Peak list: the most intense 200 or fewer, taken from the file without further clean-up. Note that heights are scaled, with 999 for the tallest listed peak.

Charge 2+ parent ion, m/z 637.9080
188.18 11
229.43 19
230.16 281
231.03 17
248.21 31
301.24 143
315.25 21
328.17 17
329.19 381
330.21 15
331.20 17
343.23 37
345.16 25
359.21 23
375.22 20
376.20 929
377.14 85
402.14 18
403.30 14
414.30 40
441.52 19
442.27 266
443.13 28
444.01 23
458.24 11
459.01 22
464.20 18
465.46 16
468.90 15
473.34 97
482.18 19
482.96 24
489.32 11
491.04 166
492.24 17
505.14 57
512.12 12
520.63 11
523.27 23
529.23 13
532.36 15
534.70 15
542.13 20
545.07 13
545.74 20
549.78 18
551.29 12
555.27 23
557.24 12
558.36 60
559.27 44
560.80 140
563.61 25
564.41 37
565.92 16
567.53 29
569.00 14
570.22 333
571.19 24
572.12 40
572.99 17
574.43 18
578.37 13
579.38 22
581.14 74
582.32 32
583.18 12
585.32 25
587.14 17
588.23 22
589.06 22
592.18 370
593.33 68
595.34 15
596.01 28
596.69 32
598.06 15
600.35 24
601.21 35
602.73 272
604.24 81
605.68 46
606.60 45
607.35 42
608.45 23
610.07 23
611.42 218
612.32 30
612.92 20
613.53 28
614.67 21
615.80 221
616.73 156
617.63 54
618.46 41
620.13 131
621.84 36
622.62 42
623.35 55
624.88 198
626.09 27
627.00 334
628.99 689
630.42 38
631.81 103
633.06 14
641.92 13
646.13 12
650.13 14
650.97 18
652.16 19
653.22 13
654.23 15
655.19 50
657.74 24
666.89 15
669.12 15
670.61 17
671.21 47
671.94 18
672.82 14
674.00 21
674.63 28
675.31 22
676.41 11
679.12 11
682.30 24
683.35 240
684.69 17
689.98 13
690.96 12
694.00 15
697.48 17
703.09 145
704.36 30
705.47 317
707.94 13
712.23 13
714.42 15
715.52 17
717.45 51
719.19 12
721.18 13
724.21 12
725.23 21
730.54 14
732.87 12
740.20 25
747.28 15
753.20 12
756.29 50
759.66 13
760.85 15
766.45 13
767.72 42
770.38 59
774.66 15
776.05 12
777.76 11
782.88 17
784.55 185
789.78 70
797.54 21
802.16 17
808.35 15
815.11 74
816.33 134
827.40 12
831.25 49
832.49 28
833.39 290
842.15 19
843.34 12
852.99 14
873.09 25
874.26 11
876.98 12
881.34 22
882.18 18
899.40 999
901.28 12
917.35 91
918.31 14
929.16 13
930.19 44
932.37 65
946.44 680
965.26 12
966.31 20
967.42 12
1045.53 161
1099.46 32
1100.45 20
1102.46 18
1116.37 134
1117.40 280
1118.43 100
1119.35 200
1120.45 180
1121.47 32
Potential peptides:
  (tmt)-VIQLTDK(tmt) (low)
  (tmt)-VLQITDK(tmt) (low)
I/L variants: identical fragment masses.
Measured neutral mass: 1273.801 Da
Fragment assignments, assuming the first:
- a1+, 301.24
- b1+, 329.19
- y1+, 376.20
- y1+ isotope, 377.14
- a2+, 414.30
- b2+, 442.27
- b2+ isotope, 443.13
- b3+, 570.22
- b3+ isotope, 571.19
- y3+, 592.18
- y3+ isotope, 593.33
- p-H2O++, 628.99
- b4+, 683.35
- y4+, 705.47
- b5+, 784.55
- y5-NH3+, 816.33
- y5+, 833.39
- b6-H2O+, 881.34
- b6+, 899.40
- y6+, 946.44

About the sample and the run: Sample species: Mus musculus. Peptides were generated by digestion with trypsin. Fragmentation used: CID. Low-resolution MS/MS; allow 0.5 m/z on fragment masses.